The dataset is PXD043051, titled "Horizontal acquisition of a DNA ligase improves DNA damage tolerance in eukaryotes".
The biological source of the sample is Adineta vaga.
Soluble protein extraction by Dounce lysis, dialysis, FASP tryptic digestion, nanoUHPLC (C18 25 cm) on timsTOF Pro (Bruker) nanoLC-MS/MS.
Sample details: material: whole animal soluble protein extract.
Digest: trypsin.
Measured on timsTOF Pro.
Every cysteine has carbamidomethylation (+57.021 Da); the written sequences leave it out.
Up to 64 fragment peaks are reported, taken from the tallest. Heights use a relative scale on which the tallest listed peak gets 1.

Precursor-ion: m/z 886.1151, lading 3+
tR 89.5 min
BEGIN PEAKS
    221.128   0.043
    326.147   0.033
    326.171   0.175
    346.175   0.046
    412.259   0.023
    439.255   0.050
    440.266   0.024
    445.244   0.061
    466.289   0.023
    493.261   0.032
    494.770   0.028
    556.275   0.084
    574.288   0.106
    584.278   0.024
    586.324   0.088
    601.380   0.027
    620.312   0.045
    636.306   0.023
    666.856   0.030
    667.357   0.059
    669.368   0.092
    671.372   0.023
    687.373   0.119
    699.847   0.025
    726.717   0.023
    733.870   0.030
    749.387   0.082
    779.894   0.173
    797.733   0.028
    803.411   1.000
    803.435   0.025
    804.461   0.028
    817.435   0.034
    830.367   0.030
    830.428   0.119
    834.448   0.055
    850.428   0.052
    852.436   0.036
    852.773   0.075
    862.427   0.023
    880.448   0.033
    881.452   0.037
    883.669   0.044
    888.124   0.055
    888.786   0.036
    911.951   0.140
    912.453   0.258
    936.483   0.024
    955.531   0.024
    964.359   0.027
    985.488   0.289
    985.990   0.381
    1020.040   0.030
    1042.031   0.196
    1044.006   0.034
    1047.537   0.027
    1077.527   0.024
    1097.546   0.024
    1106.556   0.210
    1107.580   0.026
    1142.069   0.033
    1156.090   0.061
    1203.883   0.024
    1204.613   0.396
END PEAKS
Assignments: 666.856 [y11²⁺], 779.894 [y13²⁺], 830.428 [y14²⁺], 911.951 [y15²⁺], 985.488 [y16²⁺], 1042.031 [y17²⁺], 1106.556 [y18²⁺], 1156.090 [y19²⁺], 1204.613 [y20²⁺], 803.411 [y20³⁺], 852.436 [y21³⁺], 346.175 [b3], 445.244 [b4], 574.288 [b5], 687.373 [b6], 834.448 [b7], 1097.546 [y18-H2O²⁺], 556.275 [b5-H2O], 669.368 [b6-H2O], 221.128 [a2], 880.448 [precursor-NH3³⁺], 326.171 [internal-PVE], 439.255 [internal-PVEI], 586.324 [internal-PVEIF], 749.387 [internal-PVEIFY], 852.773 [y21³⁺ M+1], 912.453 [y15²⁺ M+1], 985.990 [y16²⁺ M+1]
ID: TFPVEIFYTPEPERDYLEAAIR, high
Modified residues: none
Elemental formula: C124H182N28O37
Monoisotopic mass: 2655.3221 Da
Precursor mass error: +0.5 ppm
Bonds covered: 10 of 21
Observed mass: 2655.323 Da